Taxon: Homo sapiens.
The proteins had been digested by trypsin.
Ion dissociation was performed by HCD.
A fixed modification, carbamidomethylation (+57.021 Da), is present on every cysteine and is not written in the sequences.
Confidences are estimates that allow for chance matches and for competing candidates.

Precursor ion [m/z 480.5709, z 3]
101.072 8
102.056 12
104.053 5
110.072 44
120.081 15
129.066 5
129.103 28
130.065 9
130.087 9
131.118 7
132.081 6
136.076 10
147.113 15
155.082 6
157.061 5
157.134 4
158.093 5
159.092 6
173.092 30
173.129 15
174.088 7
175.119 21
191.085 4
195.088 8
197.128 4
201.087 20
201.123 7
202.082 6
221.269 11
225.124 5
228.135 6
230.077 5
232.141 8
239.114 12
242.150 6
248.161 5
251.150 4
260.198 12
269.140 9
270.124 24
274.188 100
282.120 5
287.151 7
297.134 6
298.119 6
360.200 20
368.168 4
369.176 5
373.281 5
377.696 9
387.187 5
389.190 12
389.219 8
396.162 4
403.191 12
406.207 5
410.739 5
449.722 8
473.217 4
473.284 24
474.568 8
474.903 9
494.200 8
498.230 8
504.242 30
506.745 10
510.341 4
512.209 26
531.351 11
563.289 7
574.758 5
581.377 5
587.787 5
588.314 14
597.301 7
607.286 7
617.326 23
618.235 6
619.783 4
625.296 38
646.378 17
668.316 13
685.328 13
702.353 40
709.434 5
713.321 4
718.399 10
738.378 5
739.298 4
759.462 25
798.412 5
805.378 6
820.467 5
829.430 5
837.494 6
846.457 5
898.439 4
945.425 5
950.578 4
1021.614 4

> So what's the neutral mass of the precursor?
M = (m/z − 1.00728) × 3 = 1438.691 Da.

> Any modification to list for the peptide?
The answer is yes: deamidation on N9.

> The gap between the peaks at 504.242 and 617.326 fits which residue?
The gap is 113.084, which matches leucine or isoleucine (L/I), residue mass 113.084.

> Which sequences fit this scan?
QWLNSGHIN(deam)DVR 99%

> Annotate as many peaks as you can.
- a1+, 101.072
- immonium H, 110.072
- y1-NH3+, 158.093
- immonium W, 159.092
- y1+, 175.119
- y2+, 274.188
- int SGH, 282.120
- a2+, 287.151
- b2-H2O+, 297.134
- b2-NH3+, 298.119
- y6++, 377.696
- y3+, 389.219
- int NSGH, 396.162
- b7-H2O++, 403.191
- y7++, 406.207
- y8++, 449.722
- parent-H2O+++, 474.568
- parent-H2O+++ iso1, 474.903
- y9-NH3++, 498.230
- y4+, 504.242
- y9++, 506.745
- y10++, 563.289
- b10-H2O++, 574.758
- y5+, 617.326
- b6-H2O+, 668.316
- b7-H2O+, 805.378
- y8+, 898.439
Likely interfering peptide: THGSEIINDLQGR, charge 3, m/z 480.58; its peaks: y2+ 232.141, b2+ 239.114, y3+ 360.200, y4+ 473.284, b5+ 512.209, y5+ 588.314, b6+ 625.296, y6+ 702.353, b7+ 738.378